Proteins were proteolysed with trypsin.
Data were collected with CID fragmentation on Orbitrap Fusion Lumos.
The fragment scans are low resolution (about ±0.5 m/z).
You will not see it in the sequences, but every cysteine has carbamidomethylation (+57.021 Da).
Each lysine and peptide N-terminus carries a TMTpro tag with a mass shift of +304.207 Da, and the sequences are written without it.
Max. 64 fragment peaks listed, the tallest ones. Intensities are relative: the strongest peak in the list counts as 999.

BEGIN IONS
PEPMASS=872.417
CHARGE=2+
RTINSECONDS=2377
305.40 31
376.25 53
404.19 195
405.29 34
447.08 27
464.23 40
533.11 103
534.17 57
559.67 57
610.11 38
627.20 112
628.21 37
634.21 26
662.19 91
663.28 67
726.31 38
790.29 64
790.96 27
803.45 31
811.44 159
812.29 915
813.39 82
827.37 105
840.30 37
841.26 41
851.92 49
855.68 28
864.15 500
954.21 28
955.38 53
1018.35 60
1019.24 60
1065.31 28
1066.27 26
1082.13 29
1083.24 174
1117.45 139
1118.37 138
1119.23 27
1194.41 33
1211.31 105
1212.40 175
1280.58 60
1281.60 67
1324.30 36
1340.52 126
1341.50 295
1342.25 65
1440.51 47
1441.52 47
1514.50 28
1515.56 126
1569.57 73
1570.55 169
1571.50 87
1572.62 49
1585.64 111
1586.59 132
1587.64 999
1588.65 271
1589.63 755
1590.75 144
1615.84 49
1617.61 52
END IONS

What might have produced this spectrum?
VEEQNNVYCER
Assignment confidence: 99%

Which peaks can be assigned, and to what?
376.25 -> a1+, 404.19 -> b1+, 405.29 -> b1+ 13C, 447.08 -> y3-NH3+, 464.23 -> y3+, 533.11 -> b2+, 610.11 -> y4-NH3+, 627.20 -> y4+, 628.21 -> y4+ 13C, 634.21 -> a3+, 662.19 -> b3+, 726.31 -> y5+, 790.29 -> b4+, 840.30 -> y6+, 864.15 -> precursor-NH3++, 954.21 -> y7+, 1018.35 -> b6+, 1065.31 -> y8-NH3+, 1117.45 -> b7+, 1194.41 -> y9-NH3+, 1211.31 -> y9+, 1280.58 -> b8+, 1340.52 -> y10+, 1440.51 -> b9+, 1441.52 -> b9+ 13C, 1569.57 -> b10+

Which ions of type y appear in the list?
y3, y4, y5, y6, y7, y9 and y10.

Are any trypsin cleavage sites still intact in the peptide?
No, none.

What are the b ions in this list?
b1, b2, b3, b4, b6, b7, b8, b9 and b10.

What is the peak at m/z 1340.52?
At m/z 1340.52: y10+, corresponding to the last 10 residues (EEQNNVYCER), charge 1+.